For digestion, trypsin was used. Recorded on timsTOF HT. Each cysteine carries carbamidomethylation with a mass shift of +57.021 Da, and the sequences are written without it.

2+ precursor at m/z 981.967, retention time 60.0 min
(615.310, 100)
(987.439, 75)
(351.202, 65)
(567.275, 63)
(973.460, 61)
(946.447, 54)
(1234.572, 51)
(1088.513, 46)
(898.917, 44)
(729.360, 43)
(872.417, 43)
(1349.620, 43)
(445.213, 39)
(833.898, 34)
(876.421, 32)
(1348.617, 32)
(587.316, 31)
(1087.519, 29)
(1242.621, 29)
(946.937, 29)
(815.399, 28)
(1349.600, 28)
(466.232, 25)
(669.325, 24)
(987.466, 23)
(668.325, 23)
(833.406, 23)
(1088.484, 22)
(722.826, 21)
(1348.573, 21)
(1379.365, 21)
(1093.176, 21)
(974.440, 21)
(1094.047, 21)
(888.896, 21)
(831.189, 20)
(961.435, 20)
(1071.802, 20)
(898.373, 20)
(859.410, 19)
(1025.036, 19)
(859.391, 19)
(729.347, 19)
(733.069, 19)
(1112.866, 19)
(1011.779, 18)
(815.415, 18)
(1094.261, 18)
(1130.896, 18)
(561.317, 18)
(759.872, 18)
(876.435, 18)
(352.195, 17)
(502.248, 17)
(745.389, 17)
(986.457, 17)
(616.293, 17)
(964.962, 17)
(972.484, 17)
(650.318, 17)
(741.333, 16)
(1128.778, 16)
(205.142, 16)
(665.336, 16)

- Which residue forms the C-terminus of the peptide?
  The residue is lysine (K).

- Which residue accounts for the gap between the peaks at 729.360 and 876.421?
  It works out to 147.061, which fits phenylalanine (F) (residue mass 147.068).

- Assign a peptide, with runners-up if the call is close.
  APEFGINFTNGFTTDFGK (99%)

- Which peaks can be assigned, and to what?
  351.202 y3+, 445.213 b4+, 466.232 y4+, 567.275 y5+, 587.316 a6+, 615.310 b6+, 650.318 y6-H2O+, 668.325 y6+, 729.360 b7+, 759.872 y14++, 815.399 y7+, 833.406 y15++, 859.391 b8-NH3+, 872.417 y8+, 876.421 b8+, 946.447 y17++, 973.460 precursor-NH3++, 986.457 y9+, 1087.519 y10+, 1234.572 y11+, 1348.617 y12+, 1349.620 y12+ isotope

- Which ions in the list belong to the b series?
  b4, b6, b7 and b8.

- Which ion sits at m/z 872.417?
  m/z 872.417 is identified as y8+, representing the last 8 residues (GFTTDFGK), charge 1+.

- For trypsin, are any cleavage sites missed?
  None.